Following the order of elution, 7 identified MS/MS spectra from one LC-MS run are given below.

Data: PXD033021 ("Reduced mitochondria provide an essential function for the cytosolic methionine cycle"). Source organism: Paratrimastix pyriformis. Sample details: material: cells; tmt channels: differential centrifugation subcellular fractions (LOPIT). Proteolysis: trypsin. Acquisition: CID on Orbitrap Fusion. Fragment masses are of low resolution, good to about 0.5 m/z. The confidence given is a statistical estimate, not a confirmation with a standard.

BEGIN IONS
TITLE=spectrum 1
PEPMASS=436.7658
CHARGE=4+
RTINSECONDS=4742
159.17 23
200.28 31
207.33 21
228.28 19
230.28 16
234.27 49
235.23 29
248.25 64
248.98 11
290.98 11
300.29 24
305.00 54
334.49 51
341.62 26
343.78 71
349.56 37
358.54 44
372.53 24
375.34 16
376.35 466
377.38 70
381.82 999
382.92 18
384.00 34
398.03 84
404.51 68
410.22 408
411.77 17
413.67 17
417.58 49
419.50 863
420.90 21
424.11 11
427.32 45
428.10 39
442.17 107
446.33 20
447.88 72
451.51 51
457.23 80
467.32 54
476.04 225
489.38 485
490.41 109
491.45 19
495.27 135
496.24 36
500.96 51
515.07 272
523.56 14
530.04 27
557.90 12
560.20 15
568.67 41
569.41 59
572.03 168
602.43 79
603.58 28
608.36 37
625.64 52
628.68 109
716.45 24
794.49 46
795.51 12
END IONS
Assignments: 159.17 imm W, 376.35 y1+, 377.38 y1+ M+1, 381.82 b8+++, 398.03 b5++, 419.50 b9+++, 427.32 y5++, 446.33 b6++, 476.04 y6++, 489.38 y2+, 490.41 y2+ M+1, 495.27 b3+, 496.24 b3+ M+1, 515.07 b7++, 572.03 b8++, 602.43 y3+, 603.58 y3+ M+1, 608.36 b4+, 628.68 b9++, 716.45 y4+, 794.49 b5+, 795.51 b5+ M+1
Top hit: (+229.16)-AGHLWPHNLIK(+229.16)
Confidence: near certain, 99%

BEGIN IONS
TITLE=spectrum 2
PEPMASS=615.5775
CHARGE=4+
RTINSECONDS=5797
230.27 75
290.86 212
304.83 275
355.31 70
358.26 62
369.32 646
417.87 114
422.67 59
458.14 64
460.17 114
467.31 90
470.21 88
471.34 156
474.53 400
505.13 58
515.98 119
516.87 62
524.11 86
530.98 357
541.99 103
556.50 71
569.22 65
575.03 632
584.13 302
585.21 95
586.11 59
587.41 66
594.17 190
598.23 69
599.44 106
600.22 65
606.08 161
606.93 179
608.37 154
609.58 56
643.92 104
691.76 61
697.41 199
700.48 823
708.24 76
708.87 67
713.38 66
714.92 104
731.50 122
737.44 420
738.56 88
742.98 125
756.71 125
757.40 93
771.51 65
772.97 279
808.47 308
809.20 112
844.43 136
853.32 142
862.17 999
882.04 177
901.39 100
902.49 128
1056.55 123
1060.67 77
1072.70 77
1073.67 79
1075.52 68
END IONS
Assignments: 304.83 b3++, 358.26 b1+, 369.32 y3+ or b4++, 417.87 b5++, 422.67 y7++, 467.31 y12+++, 470.21 y4+, 471.34 b2+, 474.53 b6++, 530.98 b7++, 575.03 y15+++, 584.13 y5+, 585.21 y5+ M+1, 587.41 y10++, 608.37 b3+, 643.92 b9++, 697.41 y6+, 700.48 y12++, 708.87 b10++, 737.44 b4+, 738.56 b4+ M+1, 772.97 b11++, 808.47 b12++, 844.43 y7+, 862.17 y15++, 882.04 b13++, 1060.67 b7+
Top hit: (+229.16)-QLHEPLLPEEEAFLNTHGR
Confidence: near certain, 99%

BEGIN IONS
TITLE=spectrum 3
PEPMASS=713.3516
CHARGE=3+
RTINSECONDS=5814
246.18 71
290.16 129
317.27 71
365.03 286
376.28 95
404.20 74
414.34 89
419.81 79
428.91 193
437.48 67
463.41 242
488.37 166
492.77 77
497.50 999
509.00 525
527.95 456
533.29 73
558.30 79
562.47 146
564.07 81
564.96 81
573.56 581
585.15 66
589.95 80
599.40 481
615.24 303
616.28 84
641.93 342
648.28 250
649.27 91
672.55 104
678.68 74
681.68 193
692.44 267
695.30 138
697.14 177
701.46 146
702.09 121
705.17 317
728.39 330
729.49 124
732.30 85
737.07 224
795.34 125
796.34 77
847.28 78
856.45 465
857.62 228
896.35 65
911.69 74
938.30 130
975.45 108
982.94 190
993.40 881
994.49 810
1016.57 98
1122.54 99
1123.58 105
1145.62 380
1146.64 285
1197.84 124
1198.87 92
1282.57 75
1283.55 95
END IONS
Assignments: 246.18 y2+, 317.27 y3+, 404.20 y4+, 414.34 b2+, 428.91 b7++, 488.37 y9-H2O++, 497.50 y9++, 533.29 y5+, 558.30 b4+, 573.56 b9++, 615.24 b5+, 616.28 b5+ M+1, 641.93 y11++, 648.28 y6+, 649.27 y6+ M+1, 672.55 b11++, 728.39 b6+, 729.49 b6+ M+1, 737.07 b12-H2O++, 795.34 y7+, 796.34 y7+ M+1, 856.45 b7+, 857.62 b7+ M+1, 896.35 y8+, 911.69 b15++, 982.94 b17++, 993.40 y9+, 1016.57 b8+, 1122.54 y10+, 1145.62 b9+, 1146.64 b9+ M+1, 1282.57 y11+
Top hit: (+229.16)-ALGSGLQC(+57.02)EPTFDESAAR
Confidence: near certain, 99%

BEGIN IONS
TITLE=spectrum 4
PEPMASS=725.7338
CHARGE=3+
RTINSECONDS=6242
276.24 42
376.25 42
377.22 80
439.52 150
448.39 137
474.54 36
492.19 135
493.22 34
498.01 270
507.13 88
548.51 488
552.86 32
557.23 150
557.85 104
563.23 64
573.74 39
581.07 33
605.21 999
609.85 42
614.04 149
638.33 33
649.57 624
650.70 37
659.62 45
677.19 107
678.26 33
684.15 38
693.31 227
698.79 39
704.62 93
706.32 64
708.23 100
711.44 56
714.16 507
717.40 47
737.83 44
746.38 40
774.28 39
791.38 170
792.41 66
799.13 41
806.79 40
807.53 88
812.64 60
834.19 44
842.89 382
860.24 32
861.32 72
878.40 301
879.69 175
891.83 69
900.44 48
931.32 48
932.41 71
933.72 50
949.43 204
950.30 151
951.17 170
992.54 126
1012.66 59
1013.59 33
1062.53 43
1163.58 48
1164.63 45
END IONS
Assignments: 276.24 y2+, 377.22 y3+, 492.19 y4+, 493.22 y4+ M+1, 548.51 b9-H2O++, 557.23 b9++, 563.23 y5+, 605.21 b10-H2O++, 614.04 b10++, 649.57 b11++, 677.19 y6+, 678.26 y6+ M+1, 693.31 b12++ or b5-H2O+, 711.44 b5+, 791.38 y7+, 792.41 y7+ M+1, 812.64 b6+, 842.89 b15++, 878.40 y8+, 879.69 y17-H2O++, 932.41 y9-NH3+, 949.43 y9+, 950.30 y9+ M+1, 1012.66 b8+, 1013.59 b8+ M+1, 1062.53 y10+, 1163.58 y11+
Top hit: (+229.16)-VAPTLTTVTLASNNADTTR
Confidence: near certain, 99%

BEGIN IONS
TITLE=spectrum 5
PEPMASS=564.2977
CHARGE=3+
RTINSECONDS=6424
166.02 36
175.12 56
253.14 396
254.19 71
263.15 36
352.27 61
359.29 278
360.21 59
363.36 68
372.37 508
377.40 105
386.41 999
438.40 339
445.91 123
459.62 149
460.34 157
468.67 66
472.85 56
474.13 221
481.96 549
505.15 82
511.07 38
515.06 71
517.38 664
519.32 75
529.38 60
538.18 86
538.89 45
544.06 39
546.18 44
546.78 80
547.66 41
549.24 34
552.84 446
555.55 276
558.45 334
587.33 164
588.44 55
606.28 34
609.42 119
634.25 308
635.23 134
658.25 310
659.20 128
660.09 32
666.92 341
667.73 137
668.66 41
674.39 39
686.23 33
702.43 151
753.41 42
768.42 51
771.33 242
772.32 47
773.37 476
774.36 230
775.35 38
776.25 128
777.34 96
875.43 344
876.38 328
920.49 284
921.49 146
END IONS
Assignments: 175.12 y1+, 359.29 y3+, 360.21 y3+ M+1, 386.41 b4++, 459.62 b5++, 474.13 y4+, 505.15 b2+, 517.38 b6++, 529.38 y9++, 552.84 b7++, 558.45 parent-H2O+++, 587.33 y5+, 588.44 y5+ M+1, 606.28 a3+, 609.42 b8++, 634.25 b3+, 635.23 b3+ M+1, 658.25 y6+ or y11++, 666.92 b9++, 702.43 b10++, 753.41 b4-H2O+, 771.33 b4+, 772.32 b4+ M+1, 773.37 y7+, 774.36 y7+ M+1, 920.49 y8+, 921.49 y8+ M+1
Top hit: (+229.16)-FQEHFDALDALR
Confidence: near certain, 99%

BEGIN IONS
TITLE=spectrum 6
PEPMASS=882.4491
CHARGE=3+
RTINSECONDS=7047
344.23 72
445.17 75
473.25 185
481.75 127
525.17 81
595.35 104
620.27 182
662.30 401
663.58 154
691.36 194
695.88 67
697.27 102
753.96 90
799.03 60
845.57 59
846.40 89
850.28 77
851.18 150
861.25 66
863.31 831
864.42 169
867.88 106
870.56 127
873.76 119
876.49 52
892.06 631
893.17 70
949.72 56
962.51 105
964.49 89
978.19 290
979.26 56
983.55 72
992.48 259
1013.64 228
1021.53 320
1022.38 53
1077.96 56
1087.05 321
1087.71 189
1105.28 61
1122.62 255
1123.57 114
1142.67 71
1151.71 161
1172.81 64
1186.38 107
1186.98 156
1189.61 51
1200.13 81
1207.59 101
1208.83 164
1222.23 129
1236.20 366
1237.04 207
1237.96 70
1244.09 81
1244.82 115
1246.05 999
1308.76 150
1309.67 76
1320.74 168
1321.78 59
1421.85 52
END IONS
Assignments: 344.23 b1+, 445.17 a2+, 473.25 b2+, 481.75 b7++, 620.27 b3+, 662.30 y6+, 663.58 y11++, 691.36 b4+, 753.96 b12++, 799.03 y14++, 846.40 b6-NH3+, 863.31 b6+, 864.42 b6+ M+1, 876.49 parent-H2O+++, 892.06 y16++, 949.72 y17++, 962.51 b7+, 964.49 y8-NH3+, 978.19 y18++, 983.55 b16-H2O++, 992.48 b16++, 1013.64 y19++, 1021.53 y9-NH3+ or a8+, 1087.05 y20++, 1105.28 b19++, 1122.62 y10-NH3+, 1123.57 y10-NH3+ M+1, 1142.67 y21-H2O++, 1151.71 y21++, 1186.98 b20++, 1189.61 b10-H2O+, 1207.59 b10+, 1236.20 b21++, 1320.74 b11+, 1321.78 b11+ M+1
Top hit: (+229.16)-NEFAGDVSSALWTGYRPGAYVR
Confidence: near certain, 99%

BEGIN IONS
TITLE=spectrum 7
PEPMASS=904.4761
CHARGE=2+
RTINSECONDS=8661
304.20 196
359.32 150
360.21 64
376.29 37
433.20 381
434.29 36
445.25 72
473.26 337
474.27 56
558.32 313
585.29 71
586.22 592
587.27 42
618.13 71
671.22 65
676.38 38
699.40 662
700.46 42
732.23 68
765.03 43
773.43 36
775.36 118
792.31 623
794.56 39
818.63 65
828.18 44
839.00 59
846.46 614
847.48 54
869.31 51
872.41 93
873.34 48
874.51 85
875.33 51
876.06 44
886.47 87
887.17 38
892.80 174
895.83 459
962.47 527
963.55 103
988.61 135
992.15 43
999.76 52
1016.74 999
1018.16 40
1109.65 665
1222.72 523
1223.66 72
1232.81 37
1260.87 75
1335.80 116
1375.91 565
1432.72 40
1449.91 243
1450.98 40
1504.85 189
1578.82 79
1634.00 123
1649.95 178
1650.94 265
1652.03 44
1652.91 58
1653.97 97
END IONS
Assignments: 304.20 y2+, 359.32 b1+, 433.20 y3+, 434.29 y3+ M+1, 445.25 a2+, 473.26 b2+, 474.27 b2+ M+1, 558.32 a3+, 586.22 b3+, 587.27 b3+ M+1, 699.40 b4+, 700.46 b4+ M+1, 775.36 y6-NH3+, 792.31 y6+, 818.63 a5+, 846.46 b5+, 847.48 b5+ M+1, 886.47 b6-NH3+, 895.83 parent-H2O++, 962.47 y8+, 963.55 y8+ M+1, 988.61 a7+, 999.76 b7-NH3+, 1016.74 b7+, 1109.65 y9+, 1222.72 y10+, 1223.66 y10+ M+1, 1232.81 a9+, 1260.87 b9+, 1335.80 y11+, 1375.91 b10+, 1432.72 y12-NH3+, 1449.91 y12+, 1450.98 y12+ M+1, 1504.85 b11+, 1634.00 b12+
Top hit: (+229.16)-ENILFGLPFDEER
Confidence: near certain, 99%